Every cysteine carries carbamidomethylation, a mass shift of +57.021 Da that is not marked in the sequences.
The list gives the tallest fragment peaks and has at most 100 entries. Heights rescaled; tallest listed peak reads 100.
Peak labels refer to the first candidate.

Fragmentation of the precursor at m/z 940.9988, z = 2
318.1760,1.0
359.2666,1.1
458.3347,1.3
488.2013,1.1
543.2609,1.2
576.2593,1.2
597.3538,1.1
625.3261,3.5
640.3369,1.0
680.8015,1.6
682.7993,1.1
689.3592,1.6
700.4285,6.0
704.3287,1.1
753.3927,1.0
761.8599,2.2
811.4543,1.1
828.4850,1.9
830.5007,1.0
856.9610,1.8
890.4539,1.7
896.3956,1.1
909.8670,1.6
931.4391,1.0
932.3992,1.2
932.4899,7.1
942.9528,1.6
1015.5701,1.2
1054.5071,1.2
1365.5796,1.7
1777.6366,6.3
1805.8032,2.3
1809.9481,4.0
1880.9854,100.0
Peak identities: y3 at 359.2666, y4 at 458.3347, b6 at 625.3261, y7 at 700.4285, b7 at 753.3927, y8-NH3 at 811.4543, y8 at 828.4850, y15(2+) at 856.9610, prec-NH3(2+) at 932.4899, y16 at 1809.9481, prec at 1880.9854
Candidates, best first: {"APNTQLQNWQGGQVLVK": "very high, 99%"}
Modified residues: none
Formula: C83H133N25O25
Calculated mass: 1879.9904 Da
Precursor mass error: -3.9 ppm
Explained intensity: 78%
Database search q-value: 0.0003
Protein: Membrane-spanning 4-domains, subfamily A, member 14 (Ms4a14, A0A087WSD2)
Residues: 997-1013

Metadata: Organism of origin: Mus musculus. Testicular germ cells were lysed in NP40 buffer and subjected to anti-FLAG IP or streptavidin pull-down. Proteins were chloroform/methanol precipitated and trypsin digested. Peptides were run on nanoLC C18 with timsTOF Pro, positive-mode PASEF, 18 min gradient. Proteins were cut into peptides with trypsin. The mass spectrometer used for acquisition was timsTOF Pro.